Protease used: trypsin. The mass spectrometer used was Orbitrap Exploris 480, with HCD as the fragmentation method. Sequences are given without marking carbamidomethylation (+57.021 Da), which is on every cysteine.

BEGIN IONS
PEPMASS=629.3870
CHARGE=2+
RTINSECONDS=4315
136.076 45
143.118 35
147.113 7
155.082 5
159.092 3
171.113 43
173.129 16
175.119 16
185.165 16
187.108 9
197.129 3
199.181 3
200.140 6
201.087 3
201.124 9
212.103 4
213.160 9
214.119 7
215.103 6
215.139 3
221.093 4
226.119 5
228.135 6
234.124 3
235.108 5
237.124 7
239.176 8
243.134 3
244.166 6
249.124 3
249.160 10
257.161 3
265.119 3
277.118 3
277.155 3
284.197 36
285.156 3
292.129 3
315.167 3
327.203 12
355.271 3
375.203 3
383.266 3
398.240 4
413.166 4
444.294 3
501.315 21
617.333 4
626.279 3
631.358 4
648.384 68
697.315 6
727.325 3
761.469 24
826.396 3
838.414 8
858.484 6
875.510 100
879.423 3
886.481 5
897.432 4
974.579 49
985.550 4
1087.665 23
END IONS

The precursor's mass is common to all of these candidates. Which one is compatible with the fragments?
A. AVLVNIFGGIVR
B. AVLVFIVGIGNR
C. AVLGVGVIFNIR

Answer: A
Counting the matched b and y ions gives 11 for A, 7 for B and 6 for C.

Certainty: high, 99%
Peak identities: 175.119 -> y1 | 444.294 -> y4 | 501.315 -> y5 | 648.384 -> y6 | 761.469 -> y7 | 875.510 -> y8 | 974.579 -> y9 | 1087.665 -> y10 | 171.113 -> b2 | 284.197 -> b3 | 383.266 -> b4 | 257.161 -> y2-NH3 | 631.358 -> y6-NH3 | 858.484 -> y8-NH3 | 143.118 -> a2 | 355.271 -> a4 | 185.165 -> int(VL-CO) | 200.140 -> int(NI-CO) | 213.160 -> int(VL) | 214.119 -> int(VN) | 228.135 -> int(NI) | 327.203 -> int(LVN) | 375.203 -> int(NIF)